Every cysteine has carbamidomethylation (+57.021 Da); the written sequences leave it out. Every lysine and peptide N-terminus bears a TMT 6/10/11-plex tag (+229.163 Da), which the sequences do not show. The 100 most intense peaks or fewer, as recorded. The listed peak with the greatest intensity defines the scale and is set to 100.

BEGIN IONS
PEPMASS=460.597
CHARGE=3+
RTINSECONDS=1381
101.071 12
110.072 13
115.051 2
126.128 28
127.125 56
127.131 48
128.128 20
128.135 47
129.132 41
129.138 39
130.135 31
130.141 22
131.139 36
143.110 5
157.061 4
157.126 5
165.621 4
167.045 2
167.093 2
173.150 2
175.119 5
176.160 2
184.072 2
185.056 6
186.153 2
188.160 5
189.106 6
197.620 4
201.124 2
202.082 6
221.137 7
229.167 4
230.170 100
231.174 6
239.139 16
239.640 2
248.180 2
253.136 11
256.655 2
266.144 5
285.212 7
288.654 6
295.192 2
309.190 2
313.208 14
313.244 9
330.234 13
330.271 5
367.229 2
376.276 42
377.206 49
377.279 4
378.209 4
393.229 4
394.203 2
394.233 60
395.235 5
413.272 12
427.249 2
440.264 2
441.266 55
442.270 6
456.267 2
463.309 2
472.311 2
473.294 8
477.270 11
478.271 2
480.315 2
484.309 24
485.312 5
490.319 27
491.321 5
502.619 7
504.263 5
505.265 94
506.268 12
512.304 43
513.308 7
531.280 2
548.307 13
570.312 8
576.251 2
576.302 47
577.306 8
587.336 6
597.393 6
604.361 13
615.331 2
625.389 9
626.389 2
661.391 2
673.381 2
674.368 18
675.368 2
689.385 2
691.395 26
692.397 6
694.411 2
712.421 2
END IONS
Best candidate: M(ox)QAISNNK
Reliability: secure
Modified residues: oxidation on M1; Formula: C52[13C]8H104N14[15N]2O18S; Share of listed intensity explained: 80%; Bonds covered: 7 of 7; Protein's organism: Mus musculus
Annotated peaks:
ion	m/z
imm(Q)	101.071
tag reporter	126.128
tag reporter	127.125
tag reporter	127.131
tag reporter	128.128
tag reporter	128.135
tag reporter	129.132
tag reporter	129.138
tag reporter	130.135
tag reporter	130.141
tag reporter	131.139
int(SN-H2O)	184.072
int(IS)	201.124
int(SN)	202.082
cleaved tag	230.170
cleaved tag isotope	231.174
y1	376.276
b1	377.206
y1 isotope	377.279
b1 isotope	378.209
y5-NH3++	394.233
b2-CH4SO	441.266
b2-CH4SO isotope	442.270
y2-H2O	472.311
y2-NH3	473.294
a2	477.270
a2 isotope	478.271
y2	490.319
y2 isotope	491.321
b2	505.265
b2 isotope	506.268
b3-CH4SO	512.304
b3-CH4SO isotope	513.308
a3	548.307
b3	576.302
b3 isotope	577.306
y3-NH3	587.336
y3	604.361
b4-CH4SO	625.389
b4-CH4SO isotope	626.389
a4	661.391
y4-H2O	673.381
y4-NH3	674.368
y4-NH3 isotope	675.368
b4	689.385
y4	691.395
y4 isotope	692.397
b5-CH4SO	712.421

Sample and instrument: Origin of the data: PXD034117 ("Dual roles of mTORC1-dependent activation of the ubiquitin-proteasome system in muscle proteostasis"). Origin (species): Mus musculus. Sample conditions: material: skeletal muscle. Protein digestion was performed with trypsin. Spectra from Q Exactive HF.